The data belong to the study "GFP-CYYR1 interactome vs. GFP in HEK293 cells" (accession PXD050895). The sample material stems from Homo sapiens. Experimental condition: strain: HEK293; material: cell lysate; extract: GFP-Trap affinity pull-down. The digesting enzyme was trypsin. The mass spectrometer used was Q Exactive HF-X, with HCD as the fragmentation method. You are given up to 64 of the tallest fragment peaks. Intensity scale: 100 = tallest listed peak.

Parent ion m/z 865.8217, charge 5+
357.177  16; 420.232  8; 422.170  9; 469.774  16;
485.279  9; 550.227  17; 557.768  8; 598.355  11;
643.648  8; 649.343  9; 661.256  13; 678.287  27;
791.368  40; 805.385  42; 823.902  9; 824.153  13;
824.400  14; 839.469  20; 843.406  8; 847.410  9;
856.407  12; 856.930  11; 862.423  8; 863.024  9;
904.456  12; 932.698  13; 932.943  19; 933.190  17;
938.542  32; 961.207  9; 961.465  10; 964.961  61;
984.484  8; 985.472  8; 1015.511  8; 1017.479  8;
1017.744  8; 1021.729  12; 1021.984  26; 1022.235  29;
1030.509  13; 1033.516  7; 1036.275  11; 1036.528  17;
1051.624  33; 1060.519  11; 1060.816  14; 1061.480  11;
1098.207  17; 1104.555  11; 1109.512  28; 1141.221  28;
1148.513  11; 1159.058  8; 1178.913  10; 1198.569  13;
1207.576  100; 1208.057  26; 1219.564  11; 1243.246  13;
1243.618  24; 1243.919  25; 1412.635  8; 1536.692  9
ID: LKNEIPNSHILDQYRNASNPLAHYDTTADEILQQCDGK
Confidence: 0.90
Chemical formula: C185H290N54O64S
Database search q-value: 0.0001
Source protein: Cystathionine beta-synthase (CBS, P35520)
Protein's organism: Homo sapiens
Neutral mass: 4324.072 Da
Peak labels:
- internal-NEI, 357.18
- y4, 422.17
- b4, 485.28
- y5, 550.23
- b5, 598.36
- y6-17, 661.26
- y6, 678.29
- y7, 791.37
- p-17^5, 862.42
- y8, 904.46
- y9, 1033.52
- b29^3, 1098.21
- b19^2, 1104.56
- b30^3, 1141.22
- y10, 1148.51
- b31^3, 1178.91
- y11, 1219.56
- y33^3, 1243.25
- y14, 1536.69